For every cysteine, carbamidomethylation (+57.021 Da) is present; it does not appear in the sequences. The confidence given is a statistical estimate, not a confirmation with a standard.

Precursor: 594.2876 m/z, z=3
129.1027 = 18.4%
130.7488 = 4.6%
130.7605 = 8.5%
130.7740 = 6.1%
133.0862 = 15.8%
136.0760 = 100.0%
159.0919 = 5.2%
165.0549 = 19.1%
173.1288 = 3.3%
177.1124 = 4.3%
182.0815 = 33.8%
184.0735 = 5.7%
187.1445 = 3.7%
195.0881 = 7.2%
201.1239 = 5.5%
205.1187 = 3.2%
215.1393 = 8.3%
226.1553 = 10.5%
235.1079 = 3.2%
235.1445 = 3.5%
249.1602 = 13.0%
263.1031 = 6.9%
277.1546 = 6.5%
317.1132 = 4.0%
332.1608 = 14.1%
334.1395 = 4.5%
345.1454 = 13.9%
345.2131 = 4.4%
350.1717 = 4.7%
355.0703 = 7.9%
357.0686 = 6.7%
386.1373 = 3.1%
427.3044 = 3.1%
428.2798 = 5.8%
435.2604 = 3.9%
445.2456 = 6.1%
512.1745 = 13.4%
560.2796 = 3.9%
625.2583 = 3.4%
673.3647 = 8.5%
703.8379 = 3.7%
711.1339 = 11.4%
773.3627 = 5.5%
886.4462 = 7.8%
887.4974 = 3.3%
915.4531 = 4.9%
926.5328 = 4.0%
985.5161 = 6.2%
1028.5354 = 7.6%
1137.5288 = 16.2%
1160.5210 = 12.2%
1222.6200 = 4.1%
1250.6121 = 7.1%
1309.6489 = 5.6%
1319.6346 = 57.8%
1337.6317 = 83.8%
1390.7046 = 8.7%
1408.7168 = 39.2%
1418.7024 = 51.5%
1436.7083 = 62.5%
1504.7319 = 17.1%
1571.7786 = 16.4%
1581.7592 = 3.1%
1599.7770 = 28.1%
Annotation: y1 (182.0815); y2 (345.1454); y7 (915.4531); y8 (1028.5354); b2 (195.0881); b5 (512.1745); b6 (625.2583); b10 (1137.5288); b11 (1250.6121); b12 (1337.6317); b13 (1436.7083); b14 (1599.7770); b12-H2O (1319.6346); b13-H2O (1418.7024); b14-H2O (1581.7592); a11 (1222.6200); a12 (1309.6489); a13 (1408.7168); a14 (1571.7786); IS-CO internal (173.1288); IS internal (201.1239); SVY-H2O internal (332.1608); SVY internal (350.1717); imm(Y) (136.0760)
Putative peptide: HGDSDLQLDRISVYY, 0.99
Modified residues: none | Formula: C78H117N21O27 | Precursor mass error: -1.0 ppm | Explained intensity: 67% | Cleavages seen: 10 of 14 | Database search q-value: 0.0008 | Source protein: Tubulin beta chain (TUBB, P07437) | Protein positions: 37-51 | Taxon: Homo sapiens | Measured neutral mass: 1779.841 Da

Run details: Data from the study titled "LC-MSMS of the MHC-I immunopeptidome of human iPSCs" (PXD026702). Source species: Homo sapiens. The peptides were not produced by a protease digestion step. Mass spectrometer used: Q Exactive HF.